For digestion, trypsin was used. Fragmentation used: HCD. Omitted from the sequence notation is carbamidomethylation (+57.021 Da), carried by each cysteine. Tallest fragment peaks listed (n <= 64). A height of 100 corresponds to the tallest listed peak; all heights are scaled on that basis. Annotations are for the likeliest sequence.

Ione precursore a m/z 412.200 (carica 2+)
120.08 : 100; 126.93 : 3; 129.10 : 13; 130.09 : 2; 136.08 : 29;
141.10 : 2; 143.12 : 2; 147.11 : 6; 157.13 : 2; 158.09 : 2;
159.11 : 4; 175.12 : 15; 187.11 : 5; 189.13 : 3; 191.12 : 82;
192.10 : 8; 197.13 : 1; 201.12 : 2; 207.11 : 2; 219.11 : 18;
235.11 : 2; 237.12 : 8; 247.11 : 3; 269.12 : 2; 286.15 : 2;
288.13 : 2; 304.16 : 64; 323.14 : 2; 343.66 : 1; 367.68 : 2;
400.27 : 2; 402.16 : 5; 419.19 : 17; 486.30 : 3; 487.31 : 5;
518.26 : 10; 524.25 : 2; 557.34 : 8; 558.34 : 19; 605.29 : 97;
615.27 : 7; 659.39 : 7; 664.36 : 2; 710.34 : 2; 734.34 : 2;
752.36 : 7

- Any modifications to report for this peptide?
  No, none to report.

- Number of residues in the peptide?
  Residues: 7.

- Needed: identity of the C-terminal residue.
  It is arginine (R).

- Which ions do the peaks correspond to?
  immonium F at 120.08; y1-NH3 at 158.09; internal SV-CO at 159.11; y1 at 175.12; internal SV at 187.11; a2 at 191.12; internal FS-CO at 207.11; b2 at 219.11; internal FS at 235.11; y2-H2O at 286.15; b3-H2O at 288.13; y2 at 304.16; y6-H2O++ at 367.68; y3-NH3 at 402.16; y3 at 419.19; y4 at 518.26; y5 at 605.29; y6-H2O at 734.34; y6 at 752.36

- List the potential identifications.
  #1 AFSVDER 99%

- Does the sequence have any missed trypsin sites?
  Count: 0.